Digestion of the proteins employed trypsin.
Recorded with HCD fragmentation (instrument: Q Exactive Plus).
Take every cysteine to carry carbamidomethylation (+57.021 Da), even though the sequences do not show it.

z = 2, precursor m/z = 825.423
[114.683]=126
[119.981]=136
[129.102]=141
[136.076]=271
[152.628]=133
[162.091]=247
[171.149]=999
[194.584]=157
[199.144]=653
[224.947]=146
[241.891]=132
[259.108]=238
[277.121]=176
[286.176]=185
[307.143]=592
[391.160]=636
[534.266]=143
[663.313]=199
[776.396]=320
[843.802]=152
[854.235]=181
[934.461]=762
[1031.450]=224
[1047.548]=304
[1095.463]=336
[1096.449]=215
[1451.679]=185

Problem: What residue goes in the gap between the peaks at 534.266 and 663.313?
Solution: Taking the difference yields 129.047, in agreement with glutamate (E), residue mass 129.043.

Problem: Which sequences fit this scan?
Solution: VVSSTELSALENICK, probability 99%

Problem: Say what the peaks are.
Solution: y1-H2O = 129.102, a2 = 171.149, b2 = 199.144, b3 = 286.176, y2 = 307.143, y4 = 534.266, y5 = 663.313, y6 = 776.396, y8 = 934.461, y9 = 1047.548

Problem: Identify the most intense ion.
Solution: That peak, m/z 171.149, is a2: the first 2 residues (VV), charge 1+, minus CO.